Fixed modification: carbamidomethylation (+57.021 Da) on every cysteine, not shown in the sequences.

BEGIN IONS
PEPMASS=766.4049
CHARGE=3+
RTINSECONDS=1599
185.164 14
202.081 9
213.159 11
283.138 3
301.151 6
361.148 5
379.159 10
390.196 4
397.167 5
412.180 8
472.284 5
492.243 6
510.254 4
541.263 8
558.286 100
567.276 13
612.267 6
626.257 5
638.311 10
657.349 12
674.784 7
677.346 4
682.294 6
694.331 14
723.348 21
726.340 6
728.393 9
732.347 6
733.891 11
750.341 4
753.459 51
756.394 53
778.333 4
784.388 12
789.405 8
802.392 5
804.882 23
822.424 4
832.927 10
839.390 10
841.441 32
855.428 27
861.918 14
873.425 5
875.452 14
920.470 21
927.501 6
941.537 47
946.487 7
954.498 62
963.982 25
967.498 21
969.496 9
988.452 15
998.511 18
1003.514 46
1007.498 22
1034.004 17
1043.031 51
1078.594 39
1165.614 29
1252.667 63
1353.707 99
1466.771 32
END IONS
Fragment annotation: y13 at 1353.707; y12 at 1252.667; y21^2 at 1043.031; y7 at 753.459; y9 at 941.537; y10 at 1078.594; y14 at 1466.771; y16^2 at 841.441; y11 at 1165.614; y19^2 at 963.982; y20^2 at 1007.498; y18^2 at 920.470; y20-H2O^2 at 998.511; y21-H2O^2 at 1034.004; a2 at 185.164; y14^2 at 733.891; b2 at 213.159; y16-NH3^2 at 832.927; y15-NH3^2 at 789.405; y4 at 472.284; y13^2 at 677.346
Potential peptides:
#1 LVASSSASQLTSSHSTPALSLPR (99%)
Modifications: none
Elemental formula: C97H165N29O35
Monoisotopic mass: 2296.2023 Da
Precursor error: -4.1 ppm
Intensity explained: 49%
Bond coverage: 13 of 22
Residues the ladder does not order: L1-V2, S6-A7, S8-Q9, S15-T16, P17-L19, S20-R23

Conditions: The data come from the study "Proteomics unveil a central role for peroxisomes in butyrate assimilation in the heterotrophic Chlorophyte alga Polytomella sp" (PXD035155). The sample under study is from Polytomella sp. SAG 198.80. Sample details: strain: SAG 198.80; material: cells; medium: HBP medium with butyrate (1 gC/L); time: exponential growth phase. Enzymatic digestion was performed using trypsin. Instrument: Q Exactive HF.